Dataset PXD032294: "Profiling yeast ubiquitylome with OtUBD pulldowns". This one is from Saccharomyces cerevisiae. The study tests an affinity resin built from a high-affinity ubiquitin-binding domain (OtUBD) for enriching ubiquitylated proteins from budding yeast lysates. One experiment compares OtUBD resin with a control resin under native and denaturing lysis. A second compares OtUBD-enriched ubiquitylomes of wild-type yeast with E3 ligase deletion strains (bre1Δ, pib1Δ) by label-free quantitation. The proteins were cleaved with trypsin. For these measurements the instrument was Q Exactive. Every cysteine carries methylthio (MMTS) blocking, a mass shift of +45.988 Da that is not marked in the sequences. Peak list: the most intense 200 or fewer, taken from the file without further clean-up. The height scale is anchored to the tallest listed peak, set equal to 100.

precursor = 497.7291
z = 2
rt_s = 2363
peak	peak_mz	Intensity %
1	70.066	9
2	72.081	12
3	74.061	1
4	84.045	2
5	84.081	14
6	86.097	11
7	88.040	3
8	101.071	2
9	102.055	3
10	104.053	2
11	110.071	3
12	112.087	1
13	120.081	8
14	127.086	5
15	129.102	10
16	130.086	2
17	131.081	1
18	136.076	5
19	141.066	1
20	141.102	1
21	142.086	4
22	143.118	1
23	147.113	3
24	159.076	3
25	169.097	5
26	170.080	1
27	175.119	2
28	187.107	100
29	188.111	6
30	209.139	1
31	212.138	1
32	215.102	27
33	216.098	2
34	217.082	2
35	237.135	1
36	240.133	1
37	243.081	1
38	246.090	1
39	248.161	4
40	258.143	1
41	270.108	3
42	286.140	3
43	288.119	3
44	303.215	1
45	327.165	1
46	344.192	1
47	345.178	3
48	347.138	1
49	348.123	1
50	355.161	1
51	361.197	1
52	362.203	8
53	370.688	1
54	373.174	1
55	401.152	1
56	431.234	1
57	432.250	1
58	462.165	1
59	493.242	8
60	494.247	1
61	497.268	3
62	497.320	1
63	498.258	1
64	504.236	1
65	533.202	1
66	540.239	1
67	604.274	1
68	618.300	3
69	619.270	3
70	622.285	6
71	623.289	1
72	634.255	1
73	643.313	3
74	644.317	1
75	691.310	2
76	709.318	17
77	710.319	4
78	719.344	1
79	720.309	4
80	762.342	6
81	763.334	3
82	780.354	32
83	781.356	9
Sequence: N(deam)VASEMNTK [98%]
Modified residues: deamidation on N1 | Chemical formula: C39H67N11O17S | Monoisotopic mass: 993.4437 Da | Intensity explained: 77% | Precursor neutral mass: 993.444 Da
Fragment annotation:
147.113,y1+
248.161,y2+
362.203,y3+
493.242,y4+
622.285,y5+
709.318,y6+
355.161,y6++
780.354,y7+
215.102,b2+
286.140,b3+
373.174,b4+
129.102,y1-H2O+
130.086,y1-NH3+
344.192,y3-H2O+
345.178,y3-NH3+
604.274,y5-H2O+
691.310,y6-H2O+
762.342,y7-H2O+
763.334,y7-NH3+
88.040,a1+
187.107,a2+
258.143,a3+
131.081,int AS-CO
141.066,int AS-H2O
159.076,int AS
216.098,int NT
217.082,int SE
246.090,int MN
270.108,int ASE-H2O
288.119,int ASE
347.138,int MNT
348.123,int SEM
462.165,int SEMN
72.081,immonium V
74.061,immonium T
84.045,immonium E-H2O
84.081,immonium K-NH3
102.055,immonium E
104.053,immonium M
188.111,a2+ M+1
494.247,y4+ M+1
623.289,y5+ M+1
710.319,y6+ M+1
781.356,y7+ M+1